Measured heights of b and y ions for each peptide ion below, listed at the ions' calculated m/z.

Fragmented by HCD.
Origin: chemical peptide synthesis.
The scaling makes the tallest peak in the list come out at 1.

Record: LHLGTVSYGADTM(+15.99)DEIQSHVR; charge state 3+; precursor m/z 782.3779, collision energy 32
- mz 175.119 intens 0.30 <y1>
- mz 251.150 intens 1.00 <b2>
- mz 274.187 intens 0.06 <y2>
- mz 364.234 intens 0.37 <b3>
- mz 370.214 intens 0.10 <y6²⁺>
- mz 411.246 intens 0.12 <y3>
- mz 498.278 intens 0.38 <y4>
- mz 616.290 intens 0.09 <y10²⁺>
- mz 626.337 intens 0.47 <y5>
- mz 737.833 intens 0.11 <y13²⁺>
- mz 739.421 intens 0.25 <y6>
- mz 819.365 intens 0.22 <y14²⁺>
- mz 862.881 intens 0.10 <y15²⁺>
- mz 868.464 intens 0.24 <y7>
- mz 912.415 intens 0.09 <y16²⁺>
- mz 928.489 intens 0.09 <b9>
- mz 983.490 intens 0.49 <y8>
- mz 991.450 intens 0.25 <y18²⁺>
- mz 1047.992 intens 0.22 <y19²⁺>
- mz 1114.553 intens 0.11 <b11>
- mz 1130.526 intens 0.12 <y9>
- mz 1231.574 intens 0.11 <y10>
- mz 1346.600 intens 0.09 <y11>
- mz 1474.659 intens 0.09 <y13>

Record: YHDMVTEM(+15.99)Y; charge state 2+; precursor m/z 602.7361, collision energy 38
- mz 182.081 intens 0.30 <y1>
- mz 274.102 intens 0.01 <b4²⁺>
- mz 301.130 intens 0.97 <b2>
- mz 329.117 intens 0.28 <y2>
- mz 374.160 intens 0.02 <b6²⁺>
- mz 416.156 intens 1.00 <b3>
- mz 547.197 intens 0.46 <b4>
- mz 646.265 intens 0.33 <b5>
- mz 747.313 intens 0.11 <b6>
- mz 876.356 intens 0.15 <b7>

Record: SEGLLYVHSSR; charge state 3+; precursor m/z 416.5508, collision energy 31
- mz 175.119 intens 0.10 <y1>
- mz 217.082 intens 0.42 <b2>
- mz 243.625 intens 0.39 <y4²⁺>
- mz 262.151 intens 0.06 <y2>
- mz 274.103 intens 0.13 <b3>
- mz 293.159 intens 0.24 <y5²⁺>
- mz 349.183 intens 0.40 <y3>
- mz 374.690 intens 0.29 <y6²⁺>
- mz 387.187 intens 0.02 <b4>
- mz 431.233 intens 0.30 <y7²⁺>
- mz 486.242 intens 1.00 <y4>
- mz 487.775 intens 0.03 <y8²⁺>
- mz 516.285 intens 0.11 <y9²⁺>
- mz 585.310 intens 0.86 <y5>
- mz 748.374 intens 0.90 <y6>
- mz 861.458 intens 0.36 <y7>